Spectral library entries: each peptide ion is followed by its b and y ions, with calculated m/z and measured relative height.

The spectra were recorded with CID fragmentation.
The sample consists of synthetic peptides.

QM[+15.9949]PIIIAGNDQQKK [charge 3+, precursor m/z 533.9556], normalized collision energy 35
266.166	4 y4^2+
276.101	3 b2
323.680	2 y5^2+
380.701	1 y6^2+
409.212	7 y7^2+
444.730	15 y8^2+
486.238	2 b4
501.272	43 y9^2+
557.814	40 y10^2+
599.322	2 b5
614.356	4 y11^2+
646.352	2 y5
662.883	100 y12^2+
712.406	2 b6
727.377	9 b13^2+
736.401	4 y13^2+
760.395	3 y6
817.416	7 y7
888.453	4 y8

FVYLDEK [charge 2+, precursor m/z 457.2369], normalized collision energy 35
247.144	26 b2
276.155	8 y2
391.182	3 y3
410.207	4 b3
504.266	7 y4
523.292	1 b4
638.318	9 b5
667.330	100 y5
766.398	2 y6
767.361	2 b6

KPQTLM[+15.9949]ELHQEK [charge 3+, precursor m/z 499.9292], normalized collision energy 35
147.113	1 y1
226.155	4 b2
271.140	5 y4^2+
276.155	2 y2
327.682	15 y5^2+
358.194	2 b6^2+
404.214	5 y3
422.715	4 b7^2+
455.261	3 b4
465.721	5 y7^2+
479.257	100 b8^2+
541.273	26 y4
547.787	6 b9^2+
568.345	7 b5
572.787	5 y9^2+
611.816	6 b10^2+
636.816	5 y10^2+
654.357	9 y5
676.337	31 b11^2+
685.343	78 y11^2+
715.381	2 b6
783.400	8 y6
844.423	10 b7
930.435	2 y7
957.507	2 b8

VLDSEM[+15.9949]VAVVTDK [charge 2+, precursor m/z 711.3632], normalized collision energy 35
213.160	9 b2
262.140	11 y2
328.187	9 b3
363.187	64 y3
415.219	5 b4
462.256	100 y4
504.258	3 y9^2+
544.261	8 b5
547.774	2 y10^2+
561.324	43 y5
605.287	22 y11^2+
632.361	47 y6
661.829	26 y12^2+
691.297	11 b6
731.430	20 y7
790.365	23 b7
861.402	28 b8
878.465	29 y8
960.471	74 b9
1007.508	21 y9
1059.539	54 b10
1094.540	30 y10
1160.587	11 b11
1209.567	98 y11
1275.614	5 b12
1322.651	2 y12

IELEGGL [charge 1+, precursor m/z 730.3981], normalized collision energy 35
243.134	41 b2
246.145	6 y3
356.218	25 b3
375.187	30 y4
485.261	85 b4
488.271	100 y5
542.282	37 b5
599.304	77 b6
617.314	12 y6

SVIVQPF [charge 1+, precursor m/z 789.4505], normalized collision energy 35
263.139	10 y2
300.192	38 b3
391.198	13 y3
399.260	49 b4
490.266	10 y4
527.319	100 b5
603.350	5 y5
624.372	7 b6

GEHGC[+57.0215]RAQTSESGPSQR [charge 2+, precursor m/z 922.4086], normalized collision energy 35
324.130	2 b3
487.262	3 y4
541.182	2 b5
544.284	5 y5
631.316	30 y6
652.321	1 y12^2+
697.283	6 b6
732.336	2 y13^2+
760.358	6 y7
768.321	2 b7
771.323	2 b15^2+
829.377	100 y15^2+
835.353	2 b16^2+
847.390	5 y8
893.898	1 y16^2+
896.379	10 b8
948.438	5 y9
997.427	1 b9
1076.497	3 y10
1084.459	1 b10
1147.534	11 y11
1213.501	17 b11
1300.533	2 b12
1357.555	4 b13
1669.698	3 b16

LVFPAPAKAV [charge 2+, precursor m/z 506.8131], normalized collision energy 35
189.123	2 y2
213.160	26 b2
317.218	2 y3
327.203	5 y7^2+
360.228	34 b3
400.737	100 y8^2+
448.274	14 b9^2+
457.281	2 b4
485.308	14 y5
528.318	9 b5
556.345	2 y6
653.398	72 y7
696.408	1 b7
800.466	35 y8
824.503	3 b8
895.540	4 b9

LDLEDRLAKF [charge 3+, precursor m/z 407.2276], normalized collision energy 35
166.086	2 y1
183.113	5 y3^2+
229.118	11 b2
317.705	1 y5^2+
375.219	8 y6^2+
439.740	12 y7^2+
496.282	100 y8^2+
527.798	4 b9^2+
553.796	60 y9^2+

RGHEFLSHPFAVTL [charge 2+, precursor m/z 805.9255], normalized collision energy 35
480.231	3 b4
482.741	5 b8^2+
531.267	2 b9^2+
550.324	1 y5
604.802	22 b10^2+
627.300	4 b5
630.835	1 y11^2+
640.320	81 b11^2+
647.376	18 y6
689.854	100 b12^2+
727.875	1 y13^2+
740.384	37 b6
784.435	8 y7
827.416	4 b7
871.467	3 y8
964.475	55 b8
984.551	1 y9
1131.620	2 y10
1208.596	2 b10

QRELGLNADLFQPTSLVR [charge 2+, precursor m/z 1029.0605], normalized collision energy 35
672.404	15 y6
800.462	4 y7
947.531	8 y8
997.506	58 b9
1060.615	100 y9
1175.642	8 y10
1360.722	4 y12
1385.717	8 b12
1530.828	4 y14